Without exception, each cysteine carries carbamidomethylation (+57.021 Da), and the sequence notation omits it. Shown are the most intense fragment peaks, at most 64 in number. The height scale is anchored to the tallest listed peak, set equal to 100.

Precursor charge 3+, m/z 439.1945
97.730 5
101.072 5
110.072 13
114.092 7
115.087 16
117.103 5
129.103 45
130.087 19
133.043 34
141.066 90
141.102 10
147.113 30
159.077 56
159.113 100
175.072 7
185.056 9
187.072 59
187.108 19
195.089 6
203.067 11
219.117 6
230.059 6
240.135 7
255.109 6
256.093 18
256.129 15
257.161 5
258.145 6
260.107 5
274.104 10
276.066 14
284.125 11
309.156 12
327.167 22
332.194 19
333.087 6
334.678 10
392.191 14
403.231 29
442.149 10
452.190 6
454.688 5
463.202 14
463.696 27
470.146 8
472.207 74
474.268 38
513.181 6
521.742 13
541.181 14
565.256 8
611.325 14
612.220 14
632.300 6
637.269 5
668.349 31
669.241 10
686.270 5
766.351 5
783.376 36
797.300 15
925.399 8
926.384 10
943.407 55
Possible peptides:
#1 ADSVCDGHAAGQK, probability 99%
Elemental formula: C51H82N18O21S
Calculated monoisotopic mass: 1314.5623 Da
Explained intensity: 74%
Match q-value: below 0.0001
From protein: Breast carcinoma-amplified sequence 1 homolog (Bcas1, Q80YN3)
Observed mass: 1314.562 Da
Residues the ladder does not order: A1-D2, G11-Q12
Fragment matches: 159.11 (int(SV-CO)), 472.21 (y(9)(2+)), 187.07 (b(2)), 159.08 (a(2)), 943.41 (y(9)), 129.10 (y(1)-H2O), 474.27 (y(5)), 783.38 (y(8)), 133.04 (imm C(cam)), 668.35 (y(7)), 147.11 (y(1)), 403.23 (y(4)), 463.70 (y(9)-NH3(2+)), 187.11 (int(SV)), 332.19 (y(3)), 130.09 (y(1)-NH3), 256.09 (b(3)-H2O), 463.20 (y(9)-H2O(2+)), 611.33 (y(6)), 392.19 (y(8)(2+)), 276.07 (int(CD)), 110.07 (imm H), 521.74 (y(10)(2+)), 203.07 (int(DS)), 274.10 (b(3)), 334.68 (y(7)(2+)), 926.38 (y(9)-NH3), 185.06 (int(DS-H2O)), 565.26 (y(11)(2+)), 470.15 (int(CDGH)), 925.40 (y(9)-H2O), 175.07 (int(DS-CO)), 333.09 (int(CDG)), 258.15 (y(2)-NH3), 195.09 (int(GH)), 260.11 (int(VC)), 766.35 (y(8)-NH3), 101.07 (imm Q), 257.16 (y(2)-H2O)

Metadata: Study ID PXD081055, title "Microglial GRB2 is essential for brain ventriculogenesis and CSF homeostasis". Organism(s): Mus musculus. The sample: material: whole brain; genotype: wild type (Grb2 fl/fl control). Protease: trypsin. Tandem mass spectra were obtained on Q Exactive Plus by means of HCD fragmentation.